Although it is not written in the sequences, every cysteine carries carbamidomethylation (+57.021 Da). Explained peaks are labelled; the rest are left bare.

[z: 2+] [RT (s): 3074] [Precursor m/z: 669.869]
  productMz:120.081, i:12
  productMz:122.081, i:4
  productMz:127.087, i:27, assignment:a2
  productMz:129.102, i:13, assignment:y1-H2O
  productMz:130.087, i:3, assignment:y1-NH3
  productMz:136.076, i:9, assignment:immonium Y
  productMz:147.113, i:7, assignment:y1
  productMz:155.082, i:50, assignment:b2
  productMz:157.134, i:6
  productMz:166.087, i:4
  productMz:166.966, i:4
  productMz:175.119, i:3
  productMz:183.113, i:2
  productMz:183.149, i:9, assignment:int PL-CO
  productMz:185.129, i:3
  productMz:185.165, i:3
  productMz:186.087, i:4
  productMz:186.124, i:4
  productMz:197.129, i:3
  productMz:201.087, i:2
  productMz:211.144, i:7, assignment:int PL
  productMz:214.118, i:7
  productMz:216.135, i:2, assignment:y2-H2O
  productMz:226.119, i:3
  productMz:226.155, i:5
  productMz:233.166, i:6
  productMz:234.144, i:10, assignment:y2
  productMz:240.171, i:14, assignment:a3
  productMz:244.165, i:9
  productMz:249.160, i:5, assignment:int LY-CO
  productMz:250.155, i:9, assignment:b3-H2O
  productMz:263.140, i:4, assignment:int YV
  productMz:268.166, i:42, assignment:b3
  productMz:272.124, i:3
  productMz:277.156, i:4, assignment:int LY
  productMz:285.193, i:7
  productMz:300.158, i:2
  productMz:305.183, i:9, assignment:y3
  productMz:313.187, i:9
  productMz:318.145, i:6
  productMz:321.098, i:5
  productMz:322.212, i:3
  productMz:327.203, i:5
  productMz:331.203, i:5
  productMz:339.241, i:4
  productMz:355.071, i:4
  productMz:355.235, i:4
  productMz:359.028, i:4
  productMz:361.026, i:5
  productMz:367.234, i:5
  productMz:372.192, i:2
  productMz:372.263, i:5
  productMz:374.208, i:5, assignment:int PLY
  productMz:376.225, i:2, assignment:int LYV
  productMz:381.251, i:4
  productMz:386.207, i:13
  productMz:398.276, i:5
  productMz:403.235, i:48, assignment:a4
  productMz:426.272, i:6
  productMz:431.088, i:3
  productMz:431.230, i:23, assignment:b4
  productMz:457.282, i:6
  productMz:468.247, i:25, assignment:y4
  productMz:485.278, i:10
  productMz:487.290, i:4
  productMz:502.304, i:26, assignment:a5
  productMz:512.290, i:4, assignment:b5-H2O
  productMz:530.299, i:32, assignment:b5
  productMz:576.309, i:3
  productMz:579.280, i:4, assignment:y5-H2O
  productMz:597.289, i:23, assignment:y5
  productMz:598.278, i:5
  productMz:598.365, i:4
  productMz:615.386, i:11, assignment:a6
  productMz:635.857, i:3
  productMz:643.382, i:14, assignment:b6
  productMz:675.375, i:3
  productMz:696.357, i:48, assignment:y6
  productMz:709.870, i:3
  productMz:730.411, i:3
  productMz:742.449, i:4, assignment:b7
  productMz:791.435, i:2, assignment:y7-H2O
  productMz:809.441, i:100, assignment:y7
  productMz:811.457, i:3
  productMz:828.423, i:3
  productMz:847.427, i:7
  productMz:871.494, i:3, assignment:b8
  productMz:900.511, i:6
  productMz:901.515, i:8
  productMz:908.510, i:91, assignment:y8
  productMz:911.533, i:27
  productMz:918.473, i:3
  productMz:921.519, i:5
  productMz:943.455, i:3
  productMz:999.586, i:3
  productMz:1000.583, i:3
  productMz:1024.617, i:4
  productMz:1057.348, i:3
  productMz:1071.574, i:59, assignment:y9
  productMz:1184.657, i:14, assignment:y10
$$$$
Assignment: GPLYVIVEYASK
Reliability: 99%
Modified residues: none

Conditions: The sample is from Homo sapiens. The spectra were recorded with HCD fragmentation.